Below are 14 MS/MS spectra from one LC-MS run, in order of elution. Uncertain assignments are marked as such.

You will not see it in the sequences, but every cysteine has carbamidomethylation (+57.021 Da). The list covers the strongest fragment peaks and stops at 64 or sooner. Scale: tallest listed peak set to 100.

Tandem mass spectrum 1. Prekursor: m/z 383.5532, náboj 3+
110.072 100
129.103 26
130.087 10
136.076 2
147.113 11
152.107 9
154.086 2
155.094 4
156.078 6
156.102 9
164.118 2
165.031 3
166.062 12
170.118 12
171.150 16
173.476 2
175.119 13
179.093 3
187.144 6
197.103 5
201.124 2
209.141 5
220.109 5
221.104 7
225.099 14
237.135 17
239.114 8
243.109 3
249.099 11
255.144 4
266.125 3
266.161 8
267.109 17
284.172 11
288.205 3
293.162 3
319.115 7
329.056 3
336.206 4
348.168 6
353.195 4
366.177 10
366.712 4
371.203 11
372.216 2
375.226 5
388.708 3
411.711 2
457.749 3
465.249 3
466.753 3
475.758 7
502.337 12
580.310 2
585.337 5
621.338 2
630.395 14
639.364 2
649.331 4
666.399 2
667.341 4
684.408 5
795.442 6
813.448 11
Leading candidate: VVHEVK(hib)SHK
Reliability: probable
Modified residues: hydroxyisobutyrylation on K6
Order not fixed by the main ion series: none
Fragment annotation: {"110.072": "immonium H", "129.103": "y1-H2O", "130.087": "y1-NH3", "147.113": "y1", "171.150": "a2", "266.161": "y2-H2O", "284.172": "y2", "336.206": "b3", "348.168": "VHE-H2O internal", "353.195": "y3-H2O", "366.177": "VHE internal", "371.203": "y3", "465.249": "b4", "466.753": "y7-H2O^2+", "475.758": "y7^2+", "580.310": "HEVK(hib) internal", "585.337": "y4", "666.399": "y5-H2O", "684.408": "y5", "795.442": "y6-H2O", "813.448": "y6"}

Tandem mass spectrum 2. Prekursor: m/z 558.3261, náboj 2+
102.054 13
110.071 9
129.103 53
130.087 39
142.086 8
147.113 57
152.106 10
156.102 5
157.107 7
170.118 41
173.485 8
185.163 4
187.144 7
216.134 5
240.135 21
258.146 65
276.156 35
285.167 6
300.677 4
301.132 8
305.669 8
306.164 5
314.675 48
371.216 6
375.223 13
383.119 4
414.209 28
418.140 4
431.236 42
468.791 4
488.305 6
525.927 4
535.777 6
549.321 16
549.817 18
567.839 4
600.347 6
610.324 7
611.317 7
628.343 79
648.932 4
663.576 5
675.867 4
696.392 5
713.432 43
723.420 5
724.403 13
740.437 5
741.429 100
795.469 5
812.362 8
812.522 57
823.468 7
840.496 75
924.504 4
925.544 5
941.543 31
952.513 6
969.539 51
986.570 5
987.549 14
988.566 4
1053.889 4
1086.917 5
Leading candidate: RQEK(hib)LVEK
Reliability: probable
Modified residues: hydroxyisobutyrylation on K4
Order not fixed by the main ion series: R1-Q2
Fragment annotation: {"102.054": "immonium E", "129.103": "y1-H2O", "130.087": "y1-NH3", "147.113": "y1", "258.146": "y2-H2O", "276.156": "y2", "285.167": "b2", "305.669": "b4-H2O^2+", "306.164": "b4-NH3^2+", "314.675": "b4^2+", "371.216": "b5^2+", "375.223": "y3", "414.209": "b3", "488.305": "y4", "549.321": "precursor-H2O^2+", "549.817": "precursor-NH3^2+", "600.347": "a4", "611.317": "b4-NH3", "628.343": "b4", "713.432": "a5", "723.420": "b5-H2O", "724.403": "b5-NH3", "741.429": "b5", "823.468": "b6-NH3", "840.496": "b6", "941.543": "a7", "952.513": "b7-NH3", "969.539": "b7"}

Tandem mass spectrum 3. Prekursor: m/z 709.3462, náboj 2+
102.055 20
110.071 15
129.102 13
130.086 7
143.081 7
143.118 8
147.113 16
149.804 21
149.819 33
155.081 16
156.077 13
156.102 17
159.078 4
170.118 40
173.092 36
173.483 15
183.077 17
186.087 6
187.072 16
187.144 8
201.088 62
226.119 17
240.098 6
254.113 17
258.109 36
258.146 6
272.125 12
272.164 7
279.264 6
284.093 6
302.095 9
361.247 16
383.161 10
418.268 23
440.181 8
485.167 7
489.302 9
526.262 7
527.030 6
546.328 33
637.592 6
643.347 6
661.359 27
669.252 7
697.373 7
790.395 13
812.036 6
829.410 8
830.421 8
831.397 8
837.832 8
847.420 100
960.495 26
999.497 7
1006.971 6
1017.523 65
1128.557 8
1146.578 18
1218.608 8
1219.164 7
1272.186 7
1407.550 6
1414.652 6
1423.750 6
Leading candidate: EAAEGLGEDGAGK(hib)K
Reliability: probable
Modified residues: hydroxyisobutyrylation on K13
Protein: Capping protein inhibiting regulator of actin like (Cracdl, E9Q3M9)
Order not fixed by the main ion series: E1-A2
Fragment annotation: {"102.055": "a1", "129.102": "y1-H2O", "130.086": "y1-NH3", "143.081": "AA internal", "147.113": "y1", "159.078": "EG-CO internal", "173.092": "a2", "183.077": "b2-H2O", "186.087": "GAG internal", "187.072": "EG internal", "201.088": "b2", "240.098": "AEG-H2O internal", "254.113": "b3-H2O", "258.109": "AEG internal", "272.125": "b3", "361.247": "y2", "383.161": "b4-H2O", "418.268": "y3", "440.181": "b5-H2O", "489.302": "y4", "546.328": "y5", "643.347": "y6-H2O", "661.359": "y6", "790.395": "y7", "829.410": "y8-H2O", "847.420": "y8", "960.495": "y9", "1017.523": "y10", "1128.557": "y11-H2O", "1146.578": "y11"}

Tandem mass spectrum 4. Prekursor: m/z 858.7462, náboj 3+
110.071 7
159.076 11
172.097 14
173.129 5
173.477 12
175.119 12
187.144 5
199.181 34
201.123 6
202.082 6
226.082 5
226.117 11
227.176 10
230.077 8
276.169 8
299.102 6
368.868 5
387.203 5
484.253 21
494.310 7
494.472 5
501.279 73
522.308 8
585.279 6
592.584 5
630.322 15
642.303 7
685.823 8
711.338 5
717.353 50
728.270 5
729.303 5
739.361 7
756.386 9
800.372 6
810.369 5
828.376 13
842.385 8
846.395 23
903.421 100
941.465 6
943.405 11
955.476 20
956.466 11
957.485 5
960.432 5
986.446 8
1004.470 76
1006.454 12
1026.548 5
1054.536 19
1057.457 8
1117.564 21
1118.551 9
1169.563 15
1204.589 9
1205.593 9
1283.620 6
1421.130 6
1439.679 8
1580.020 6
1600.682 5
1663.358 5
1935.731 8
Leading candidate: IISSHGCK(lac)VDNSSLTGESEPQTR
Reliability: probable
Modified residues: lactylation on K8
Protein: Sodium/potassium-transporting ATPase subunit alpha-2 (Atp1a2, Q6PIE5)
Order not fixed by the main ion series: S3-K8, P20-Q21
Fragment annotation: {"110.071": "immonium H", "159.076": "TG internal", "173.129": "IS-CO internal", "175.119": "y1", "199.181": "a2", "201.123": "IS internal", "202.082": "NS internal", "226.117": "PQ internal", "227.176": "b2", "230.077": "DN internal", "276.169": "y2", "387.203": "y3-NH3", "484.253": "y4-NH3", "501.279": "y4", "585.279": "b10^2+", "630.322": "y5", "642.303": "b11^2+", "685.823": "b12^2+", "717.353": "y6", "810.369": "y15^2+", "828.376": "y7-H2O", "846.395": "y7", "903.421": "y8", "955.476": "b8", "986.446": "y9-H2O", "1004.470": "y9", "1026.548": "a9", "1054.536": "b9", "1117.564": "y10", "1169.563": "b10", "1204.589": "y11", "1205.593": "y11 isotope", "1283.620": "b11", "1439.679": "b13-H2O"}

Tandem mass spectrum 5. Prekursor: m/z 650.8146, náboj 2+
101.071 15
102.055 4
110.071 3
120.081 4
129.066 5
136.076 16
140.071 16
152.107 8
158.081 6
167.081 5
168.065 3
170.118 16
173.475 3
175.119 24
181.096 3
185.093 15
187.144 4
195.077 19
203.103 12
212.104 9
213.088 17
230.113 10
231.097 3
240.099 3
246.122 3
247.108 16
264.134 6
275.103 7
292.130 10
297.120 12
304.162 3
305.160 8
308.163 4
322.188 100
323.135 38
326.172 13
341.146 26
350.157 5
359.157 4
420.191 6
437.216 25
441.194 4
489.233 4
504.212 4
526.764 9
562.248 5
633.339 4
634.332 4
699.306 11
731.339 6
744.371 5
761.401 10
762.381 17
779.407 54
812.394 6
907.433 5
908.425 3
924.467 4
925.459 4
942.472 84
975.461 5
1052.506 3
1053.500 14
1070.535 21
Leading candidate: ETQYQK(hib)DFR
Reliability: probable
Modified residues: hydroxyisobutyrylation on K6
Protein: Microtubule-associated protein 6 (Map6, Q7TSJ2)
Order not fixed by the main ion series: E1-T2, Q5-K6
Fragment annotation: {"101.071": "immonium Q", "102.055": "a1", "120.081": "immonium F", "136.076": "immonium Y", "175.119": "y1", "203.103": "a2", "212.104": "TQ-H2O internal", "213.088": "b2-H2O", "230.113": "TQ internal", "231.097": "b2", "264.134": "QY-CO internal", "292.130": "QY internal", "305.160": "y2-NH3", "322.188": "y2", "341.146": "b3-H2O", "359.157": "b3", "420.191": "y3-NH3", "437.216": "y3", "504.212": "b4-H2O", "526.764": "y7-H2O^2+", "633.339": "y4-H2O", "761.401": "y5-H2O", "762.381": "y5-NH3", "779.407": "y5", "924.467": "y6-H2O", "942.472": "y6", "1053.500": "y7-NH3", "1070.535": "y7"}

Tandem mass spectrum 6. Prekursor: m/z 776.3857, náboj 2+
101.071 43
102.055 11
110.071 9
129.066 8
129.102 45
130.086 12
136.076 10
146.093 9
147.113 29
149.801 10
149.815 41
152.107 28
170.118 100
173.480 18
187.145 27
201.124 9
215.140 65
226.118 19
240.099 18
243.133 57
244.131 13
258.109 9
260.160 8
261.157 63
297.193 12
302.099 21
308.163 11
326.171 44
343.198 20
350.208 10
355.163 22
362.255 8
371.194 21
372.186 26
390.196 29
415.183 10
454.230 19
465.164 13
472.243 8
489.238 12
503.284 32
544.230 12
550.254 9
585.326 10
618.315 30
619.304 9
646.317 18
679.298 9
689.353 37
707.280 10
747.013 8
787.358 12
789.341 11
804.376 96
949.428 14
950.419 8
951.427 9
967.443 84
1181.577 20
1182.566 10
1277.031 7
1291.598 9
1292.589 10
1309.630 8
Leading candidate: IEQK(hib)YDADLENK
Reliability: probable
Modified residues: hydroxyisobutyrylation on K4
Order not fixed by the main ion series: I1-E2
Fragment annotation: {"101.071": "immonium Q", "102.055": "immonium E", "129.102": "y1-H2O", "130.086": "y1-NH3", "136.076": "immonium Y", "147.113": "y1", "215.140": "a2", "240.099": "EQ-H2O internal", "243.133": "b2", "244.131": "y2-NH3", "258.109": "EQ internal", "261.157": "y2", "302.099": "DAD internal", "343.198": "a3", "371.194": "b3", "372.186": "y3-H2O", "390.196": "y3", "415.183": "DADL internal", "454.230": "EQK(hib)-H2O internal", "465.164": "YDAD internal", "472.243": "EQK(hib) internal", "503.284": "y4", "585.326": "b4", "618.315": "y5", "646.317": "b10^2+", "689.353": "y6", "787.358": "y7-NH3", "804.376": "y7", "949.428": "y8-H2O", "950.419": "y8-NH3", "951.427": "y8-NH3 isotope", "967.443": "y8", "1181.577": "y9", "1291.598": "b10", "1292.589": "y10-NH3", "1309.630": "y10"}

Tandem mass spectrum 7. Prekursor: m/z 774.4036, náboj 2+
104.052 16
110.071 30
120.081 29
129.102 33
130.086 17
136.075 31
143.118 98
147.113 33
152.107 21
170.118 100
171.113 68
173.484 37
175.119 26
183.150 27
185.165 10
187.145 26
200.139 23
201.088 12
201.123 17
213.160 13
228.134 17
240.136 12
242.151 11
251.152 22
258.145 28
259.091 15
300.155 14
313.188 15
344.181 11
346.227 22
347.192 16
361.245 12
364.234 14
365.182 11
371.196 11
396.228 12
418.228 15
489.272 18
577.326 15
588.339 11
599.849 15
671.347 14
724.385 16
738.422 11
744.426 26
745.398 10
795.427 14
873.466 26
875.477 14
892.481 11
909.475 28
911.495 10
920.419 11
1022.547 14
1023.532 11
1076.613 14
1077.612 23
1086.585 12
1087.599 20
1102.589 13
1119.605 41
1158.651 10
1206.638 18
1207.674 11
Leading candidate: AVEEPLNAFK(hib)ESK
Reliability: probable
Modified residues: hydroxyisobutyrylation on K10
Protein: Leukocyte surface antigen CD47 (Cd47, A0A2R8W6P0)
Order not fixed by the main ion series: A1-V2, K10-S12
Fragment annotation: {"120.081": "immonium F", "129.102": "y1-H2O", "130.086": "y1-NH3", "143.118": "a2", "147.113": "y1", "171.113": "b2", "300.155": "b3", "577.326": "y4", "724.385": "y5", "795.427": "y6", "909.475": "y7", "1022.547": "y8", "1102.589": "y9-NH3", "1119.605": "y9"}

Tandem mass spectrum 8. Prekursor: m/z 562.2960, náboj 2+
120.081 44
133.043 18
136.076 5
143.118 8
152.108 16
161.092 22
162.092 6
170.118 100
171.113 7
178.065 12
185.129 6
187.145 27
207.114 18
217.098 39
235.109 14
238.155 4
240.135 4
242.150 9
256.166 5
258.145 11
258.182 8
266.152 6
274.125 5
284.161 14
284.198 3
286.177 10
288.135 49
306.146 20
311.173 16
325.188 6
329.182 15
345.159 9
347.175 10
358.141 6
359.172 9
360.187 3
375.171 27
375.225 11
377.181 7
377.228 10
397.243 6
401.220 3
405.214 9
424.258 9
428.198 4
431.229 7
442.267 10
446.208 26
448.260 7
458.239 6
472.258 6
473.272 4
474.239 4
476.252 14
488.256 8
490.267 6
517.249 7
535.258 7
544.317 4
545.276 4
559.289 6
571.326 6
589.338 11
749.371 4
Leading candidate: FSAVALCK(hib)AA
Reliability: probable
Modified residues: hydroxyisobutyrylation on K8
Protein: Ubiquitin carboxyl-terminal hydrolase isozyme L1 (Uchl1, Q9R0P9)
Order not fixed by the main ion series: F1-S2
Fragment annotation: {"120.081": "immonium F", "133.043": "immonium C(cam)", "161.092": "y2", "207.114": "a2", "217.098": "b2-H2O", "235.109": "b2", "240.135": "SAV-H2O internal", "242.150": "AVA internal", "258.145": "SAV internal", "284.198": "VAL internal", "288.135": "b3-H2O", "306.146": "b3", "329.182": "SAVA internal", "345.159": "ALC internal", "375.225": "y3", "405.214": "b4", "446.208": "CK(hib)A internal", "448.260": "a5", "458.239": "b5-H2O", "476.252": "b5", "488.256": "LCK(hib) internal", "517.249": "y4-H2O", "535.258": "y4", "559.289": "ALCK(hib) internal", "571.326": "b6-H2O", "589.338": "b6", "749.371": "b7"}

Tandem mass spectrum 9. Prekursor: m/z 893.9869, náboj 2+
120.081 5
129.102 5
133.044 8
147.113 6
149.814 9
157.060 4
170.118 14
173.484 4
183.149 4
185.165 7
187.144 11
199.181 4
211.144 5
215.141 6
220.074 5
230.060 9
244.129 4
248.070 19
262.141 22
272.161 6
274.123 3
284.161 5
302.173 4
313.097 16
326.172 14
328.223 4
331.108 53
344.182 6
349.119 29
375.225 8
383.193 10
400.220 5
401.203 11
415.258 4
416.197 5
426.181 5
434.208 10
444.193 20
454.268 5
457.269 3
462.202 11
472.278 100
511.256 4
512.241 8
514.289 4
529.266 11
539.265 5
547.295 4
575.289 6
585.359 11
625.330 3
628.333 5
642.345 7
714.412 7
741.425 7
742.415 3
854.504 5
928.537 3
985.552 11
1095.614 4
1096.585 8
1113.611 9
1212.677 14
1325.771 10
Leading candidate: CSTILVQGK(hib)EIPLDK
Reliability: probable
Modified residues: hydroxyisobutyrylation on K9
Protein: Sodium/potassium-transporting ATPase subunit alpha-2 (Atp1a2, Q6PIE5)
Order not fixed by the main ion series: C1-S2
Fragment annotation: {"129.102": "y1-H2O", "133.044": "a1", "147.113": "y1", "183.149": "IP-CO internal", "187.144": "TI-CO internal", "211.144": "IP internal", "215.141": "TI internal", "220.074": "a2", "230.060": "b2-H2O", "244.129": "y2-H2O", "248.070": "b2", "262.141": "y2", "272.161": "GK(hib) internal", "284.161": "STI-H2O internal", "302.173": "STI internal", "326.172": "PLD internal", "328.223": "TIL internal", "331.108": "b3-H2O", "344.182": "K(hib)E internal", "349.119": "b3", "375.225": "y3", "383.193": "GK(hib)E-H2O internal", "400.220": "QGK(hib) internal", "401.203": "GK(hib)E internal", "415.258": "STIL internal", "434.208": "a4", "444.193": "b4-H2O", "454.268": "y4-H2O", "457.269": "K(hib)EI internal", "462.202": "b4", "472.278": "y4", "514.289": "GK(hib)EI internal", "529.266": "QGK(hib)E internal", "547.295": "a5", "575.289": "b5", "585.359": "y5", "714.412": "y6", "928.537": "y7", "985.552": "y8", "1095.614": "y9-H2O", "1096.585": "y9-NH3", "1113.611": "y9", "1212.677": "y10", "1325.771": "y11"}

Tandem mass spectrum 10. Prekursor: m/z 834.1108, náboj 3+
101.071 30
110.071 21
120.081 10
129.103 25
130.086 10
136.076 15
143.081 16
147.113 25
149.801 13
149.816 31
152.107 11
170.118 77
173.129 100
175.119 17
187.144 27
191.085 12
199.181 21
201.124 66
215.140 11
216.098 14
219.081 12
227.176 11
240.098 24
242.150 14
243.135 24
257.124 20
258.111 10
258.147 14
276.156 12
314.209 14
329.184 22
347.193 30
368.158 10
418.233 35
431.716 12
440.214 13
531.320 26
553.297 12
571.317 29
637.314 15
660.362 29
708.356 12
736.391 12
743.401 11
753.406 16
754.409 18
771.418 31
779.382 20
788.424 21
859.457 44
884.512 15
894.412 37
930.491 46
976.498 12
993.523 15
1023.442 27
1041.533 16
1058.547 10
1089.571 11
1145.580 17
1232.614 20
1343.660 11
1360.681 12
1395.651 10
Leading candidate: TVLENK(hib)LQQQSSQAAQELAAEK
Reliability: probable
Modified residues: hydroxyisobutyrylation on K6
Protein: Early endosome antigen 1 (Eea1, Q8BL66)
Order not fixed by the main ion series: T1-V2, E4-K6
Fragment annotation: {"101.071": "immonium Q", "129.103": "y1-H2O", "130.086": "y1-NH3", "143.081": "AA internal", "147.113": "y1", "173.129": "a2", "201.124": "b2", "215.140": "LE-CO internal", "216.098": "QS internal", "240.098": "QE-H2O internal", "242.150": "LQ internal", "243.135": "LE internal", "257.124": "QQ internal", "258.111": "QE internal", "258.147": "y2-H2O", "276.156": "y2", "314.209": "b3", "329.184": "y3-H2O", "347.193": "y3", "418.233": "y4", "531.320": "y5", "660.362": "y6", "753.406": "b6-H2O", "754.409": "b6-NH3", "771.418": "b6", "788.424": "y7", "859.457": "y8", "884.512": "b7", "930.491": "y9", "976.498": "b17-H2O^2+", "1041.533": "y10-NH3", "1058.547": "y10", "1145.580": "y11", "1232.614": "y12", "1343.660": "y13-NH3", "1360.681": "y13"}

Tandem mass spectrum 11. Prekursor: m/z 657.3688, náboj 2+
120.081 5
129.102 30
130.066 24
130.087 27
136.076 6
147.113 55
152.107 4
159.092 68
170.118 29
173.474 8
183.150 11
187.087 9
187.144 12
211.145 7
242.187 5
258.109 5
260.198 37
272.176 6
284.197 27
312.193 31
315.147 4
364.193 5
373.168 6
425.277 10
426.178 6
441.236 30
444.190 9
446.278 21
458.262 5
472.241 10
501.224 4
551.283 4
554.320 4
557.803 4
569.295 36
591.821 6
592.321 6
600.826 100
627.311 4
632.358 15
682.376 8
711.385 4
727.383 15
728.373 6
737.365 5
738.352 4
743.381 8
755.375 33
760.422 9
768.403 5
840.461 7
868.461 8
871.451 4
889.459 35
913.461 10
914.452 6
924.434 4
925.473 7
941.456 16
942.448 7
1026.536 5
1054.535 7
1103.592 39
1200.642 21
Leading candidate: IPK(hib)EQWWLK
Reliability: probable
Modified residues: hydroxyisobutyrylation on K3
Order not fixed by the main ion series: none
Fragment annotation: {"129.102": "y1-H2O", "130.087": "y1-NH3", "147.113": "y1", "159.092": "immonium W", "183.150": "a2", "211.145": "b2", "242.187": "y2-H2O", "258.109": "EQ internal", "260.198": "y2", "284.197": "PK(hib)-CO internal", "312.193": "PK(hib) internal", "315.147": "QW internal", "373.168": "WW internal", "425.277": "b3", "426.178": "EQW-H2O internal", "441.236": "PK(hib)E internal", "444.190": "EQW internal", "446.278": "y3", "472.241": "K(hib)EQ internal", "501.224": "QWW internal", "554.320": "b4", "569.295": "PK(hib)EQ internal", "591.821": "y8-H2O^2+", "592.321": "y8-H2O^2+ isotope", "600.826": "y8^2+", "632.358": "y4", "682.376": "b5", "755.375": "PK(hib)EQW internal", "760.422": "y5", "840.461": "a6", "868.461": "b6", "871.451": "y6-H2O", "889.459": "y6", "941.456": "PK(hib)EQWW internal", "1054.535": "b7", "1103.592": "y7", "1200.642": "y8"}

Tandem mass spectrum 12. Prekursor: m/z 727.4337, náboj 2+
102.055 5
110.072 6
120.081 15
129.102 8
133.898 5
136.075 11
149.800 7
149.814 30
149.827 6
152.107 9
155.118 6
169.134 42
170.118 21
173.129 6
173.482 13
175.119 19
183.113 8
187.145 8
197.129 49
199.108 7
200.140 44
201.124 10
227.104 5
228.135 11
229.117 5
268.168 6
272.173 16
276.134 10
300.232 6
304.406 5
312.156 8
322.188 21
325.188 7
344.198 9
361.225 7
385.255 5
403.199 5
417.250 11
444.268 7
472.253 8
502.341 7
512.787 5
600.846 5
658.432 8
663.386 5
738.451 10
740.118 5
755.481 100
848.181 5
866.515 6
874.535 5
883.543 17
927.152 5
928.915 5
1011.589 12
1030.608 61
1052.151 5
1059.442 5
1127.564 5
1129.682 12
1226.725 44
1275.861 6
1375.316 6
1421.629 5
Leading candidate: NLPVFQPGVK(hib)LR
Reliability: probable
Modified residues: hydroxyisobutyrylation on K10
Order not fixed by the main ion series: N1-L2, G8-V9, K10-L11
Fragment annotation: {"120.081": "immonium F", "169.134": "PV-CO internal", "175.119": "y1", "197.129": "PV internal", "200.140": "a2", "228.135": "b2", "276.134": "FQ internal", "325.188": "b3", "344.198": "PVF internal", "502.341": "y3", "658.432": "y5", "738.451": "y6-NH3", "755.481": "y6", "866.515": "y7-NH3", "883.543": "y7", "1030.608": "y8", "1129.682": "y9", "1226.725": "y10"}

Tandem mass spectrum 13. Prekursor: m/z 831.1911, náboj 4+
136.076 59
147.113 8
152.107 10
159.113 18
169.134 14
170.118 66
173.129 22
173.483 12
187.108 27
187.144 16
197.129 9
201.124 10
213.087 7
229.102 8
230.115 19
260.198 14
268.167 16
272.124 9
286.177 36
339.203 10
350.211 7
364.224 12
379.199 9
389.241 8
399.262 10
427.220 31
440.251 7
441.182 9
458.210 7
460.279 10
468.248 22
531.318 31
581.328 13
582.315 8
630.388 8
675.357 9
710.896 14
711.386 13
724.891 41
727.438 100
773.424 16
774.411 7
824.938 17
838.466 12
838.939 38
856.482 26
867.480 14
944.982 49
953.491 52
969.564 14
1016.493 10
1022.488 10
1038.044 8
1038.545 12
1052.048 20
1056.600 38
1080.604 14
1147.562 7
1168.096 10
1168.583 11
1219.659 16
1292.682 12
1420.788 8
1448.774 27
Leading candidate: unassigned

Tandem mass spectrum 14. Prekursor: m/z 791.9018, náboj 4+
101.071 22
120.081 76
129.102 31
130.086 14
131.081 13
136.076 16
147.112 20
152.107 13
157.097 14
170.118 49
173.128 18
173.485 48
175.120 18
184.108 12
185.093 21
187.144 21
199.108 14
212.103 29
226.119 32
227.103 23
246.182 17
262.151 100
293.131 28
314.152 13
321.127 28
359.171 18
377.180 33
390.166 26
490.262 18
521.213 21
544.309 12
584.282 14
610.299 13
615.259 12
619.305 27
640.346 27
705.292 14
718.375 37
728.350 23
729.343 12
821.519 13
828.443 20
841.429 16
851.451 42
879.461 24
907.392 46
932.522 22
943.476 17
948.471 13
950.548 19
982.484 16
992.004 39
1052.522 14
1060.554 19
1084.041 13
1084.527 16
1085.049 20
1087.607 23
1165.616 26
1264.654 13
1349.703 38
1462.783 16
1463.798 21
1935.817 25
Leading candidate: ASQKPQPNFPSPEYMIFDHEFTK(hib)LVK
Reliability: possible
Fragment annotation: {"101.071": "immonium Q", "120.081": "immonium F", "129.102": "y1-H2O", "130.086": "y1-NH3", "131.081": "a2", "136.076": "immonium Y", "147.112": "y1", "246.182": "y2", "359.171": "PNF internal", "390.166": "PEY internal", "544.309": "y8^2+", "584.282": "PQPNF internal", "640.346": "b6", "705.292": "PSPEYM internal", "821.519": "y6", "851.451": "b8", "943.476": "y14^2+", "950.548": "y7", "992.004": "y15^2+", "1084.041": "y17^2+", "1087.607": "y8", "1349.703": "y10", "1462.783": "y11", "1463.798": "y11 isotope"}

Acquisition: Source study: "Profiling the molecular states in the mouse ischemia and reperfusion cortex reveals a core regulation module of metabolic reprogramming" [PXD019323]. Source species: Mus musculus. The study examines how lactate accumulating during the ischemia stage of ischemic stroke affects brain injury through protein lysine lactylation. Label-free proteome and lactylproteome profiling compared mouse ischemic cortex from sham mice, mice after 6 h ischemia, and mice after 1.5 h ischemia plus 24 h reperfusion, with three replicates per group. The digestion used trypsin. The fragmentation method was HCD, and the measurements were made on Q Exactive Plus.